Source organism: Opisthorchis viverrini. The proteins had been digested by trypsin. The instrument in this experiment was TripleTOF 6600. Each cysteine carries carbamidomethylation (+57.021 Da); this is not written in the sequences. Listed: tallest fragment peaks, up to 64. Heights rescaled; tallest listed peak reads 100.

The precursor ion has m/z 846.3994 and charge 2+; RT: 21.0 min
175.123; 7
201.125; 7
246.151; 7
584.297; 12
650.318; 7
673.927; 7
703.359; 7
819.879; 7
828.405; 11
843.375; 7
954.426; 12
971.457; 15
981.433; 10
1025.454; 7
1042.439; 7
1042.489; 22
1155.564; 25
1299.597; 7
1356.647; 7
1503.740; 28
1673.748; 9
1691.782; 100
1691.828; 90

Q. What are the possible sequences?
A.
1) TSFGGSLAQCVSHNAR | very high

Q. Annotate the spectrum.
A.
1691.782 → precursor
1503.740 → y(14)
1155.564 → y(10)
1042.489 → y(9)
971.457 → y(8)
954.426 → y(8)-NH3
584.297 → y(5)
1356.647 → y(13)
175.123 → y(1)
201.125 → int SL
246.151 → y(2)
650.318 → b(7)
703.359 → b(8)-H2O
843.375 → y(7)
1025.454 → y(9)-NH3
1299.597 → y(12)

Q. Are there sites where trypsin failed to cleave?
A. Missed sites: 0.